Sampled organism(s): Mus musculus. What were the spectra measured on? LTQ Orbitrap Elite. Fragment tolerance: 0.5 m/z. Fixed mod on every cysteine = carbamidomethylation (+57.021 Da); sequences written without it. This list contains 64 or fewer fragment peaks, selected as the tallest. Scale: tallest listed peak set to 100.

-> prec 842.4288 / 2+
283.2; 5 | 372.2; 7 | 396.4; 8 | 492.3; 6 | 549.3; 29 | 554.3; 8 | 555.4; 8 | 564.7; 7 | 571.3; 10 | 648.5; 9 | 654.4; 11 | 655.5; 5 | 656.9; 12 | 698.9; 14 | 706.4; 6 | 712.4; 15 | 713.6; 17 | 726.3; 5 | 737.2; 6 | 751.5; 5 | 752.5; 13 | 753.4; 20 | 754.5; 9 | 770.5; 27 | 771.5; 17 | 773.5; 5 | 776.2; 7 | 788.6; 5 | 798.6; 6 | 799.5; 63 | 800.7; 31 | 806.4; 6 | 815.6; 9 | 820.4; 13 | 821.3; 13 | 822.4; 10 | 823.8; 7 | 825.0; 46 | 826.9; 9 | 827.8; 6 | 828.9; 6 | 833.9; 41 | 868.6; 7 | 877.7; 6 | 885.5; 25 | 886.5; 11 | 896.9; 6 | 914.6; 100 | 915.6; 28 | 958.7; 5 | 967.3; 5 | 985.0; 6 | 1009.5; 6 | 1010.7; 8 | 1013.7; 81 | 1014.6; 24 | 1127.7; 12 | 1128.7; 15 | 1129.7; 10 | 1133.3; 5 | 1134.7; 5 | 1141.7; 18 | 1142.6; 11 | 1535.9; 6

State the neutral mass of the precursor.
Computed: 1682.843 Da. Method: (m/z − 1.00728) × 2.

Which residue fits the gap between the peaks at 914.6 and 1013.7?
The residue matching the gap of 99.1 is valine (V), residue mass 99.1.

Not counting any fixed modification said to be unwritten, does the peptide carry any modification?
Yes, it bears ammonia loss on the N-terminus.

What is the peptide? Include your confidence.
[Ammonia-loss]-QFLGNKVDSYGGFLR
Confidence: 0.99
Lower-ranked matches: -

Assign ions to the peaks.
b3 (372.2), y4 (492.3), y5 (549.3), y10^2 (571.3), b6-NH3 (654.4), b6-NH3 M+1 (655.5), y12^2 (656.9), b13^2 (698.9), y6 (712.4), y13^2 (713.6), b7-H2O (752.5), b7-NH3 (753.4), b7-NH3 M+1 (754.5), b7 (770.5), y7 (799.5), y7 M+1 (800.7), precursor-H2O^2 (833.9), b8-NH3 (868.6), b8 (885.5), b8 M+1 (886.5), y8 (914.6), y8 M+1 (915.6), y9 (1013.7), y9 M+1 (1014.6), y10 (1141.7), y10 M+1 (1142.6)

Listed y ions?
y4, y5, y6, y7, y8, y9, y10, y12 and y13.